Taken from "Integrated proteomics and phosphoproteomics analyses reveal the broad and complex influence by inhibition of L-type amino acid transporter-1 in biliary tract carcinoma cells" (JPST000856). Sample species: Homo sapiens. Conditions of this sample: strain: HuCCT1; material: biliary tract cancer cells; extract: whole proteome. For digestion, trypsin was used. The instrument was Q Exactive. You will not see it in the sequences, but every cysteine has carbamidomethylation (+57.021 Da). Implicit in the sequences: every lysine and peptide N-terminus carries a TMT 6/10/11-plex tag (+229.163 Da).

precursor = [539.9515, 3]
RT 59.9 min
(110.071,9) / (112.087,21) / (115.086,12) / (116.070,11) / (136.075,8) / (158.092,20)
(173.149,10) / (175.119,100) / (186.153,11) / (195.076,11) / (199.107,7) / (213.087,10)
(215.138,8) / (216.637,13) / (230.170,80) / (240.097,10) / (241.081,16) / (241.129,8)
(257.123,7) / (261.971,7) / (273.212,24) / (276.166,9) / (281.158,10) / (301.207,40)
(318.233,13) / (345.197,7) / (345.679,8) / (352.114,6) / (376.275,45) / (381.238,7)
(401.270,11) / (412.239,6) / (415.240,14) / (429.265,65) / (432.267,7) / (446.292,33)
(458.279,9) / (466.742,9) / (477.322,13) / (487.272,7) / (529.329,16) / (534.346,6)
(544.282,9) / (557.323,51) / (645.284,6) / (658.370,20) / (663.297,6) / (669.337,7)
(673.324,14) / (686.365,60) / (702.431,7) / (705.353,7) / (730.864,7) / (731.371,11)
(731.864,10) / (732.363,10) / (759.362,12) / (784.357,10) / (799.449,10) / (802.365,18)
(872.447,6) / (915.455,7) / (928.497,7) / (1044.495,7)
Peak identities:
175.119  y1
230.170  tag ion
429.265  b2
686.365  b4
557.323  b3
301.207  b1
273.212  a1
112.087  imm. R-NH3
658.370  a4
158.092  y1-NH3
802.365  y6-NH3
529.329  a3
415.240  y3-NH3
673.324  y5-NH3
216.637  y3^2+
401.270  a2
799.449  b5
281.158  y4^2+
544.282  y4-NH3
466.742  y7^2+
345.679  y5^2+
915.455  y7-NH3
928.497  b6
669.337  b4-NH3
432.267  y3
257.123  internal-QQ
1044.495  y8-NH3
412.239  b2-NH3
Assignment: AQQELEEQ(deam)TRR - 99%
Mods: deamidation on Q8
Molecular formula: C63[13C]4H113N20[15N]O25
Monoisotopic mass: 1616.8321 Da
Error: +0.4 ppm
Matched intensity: 63%
Bonds covered: 9 of 10
Source protein: Moesin (MSN, P26038)
Neutral mass: 1616.833 Da
Order not fixed by the main ion series: T9-R10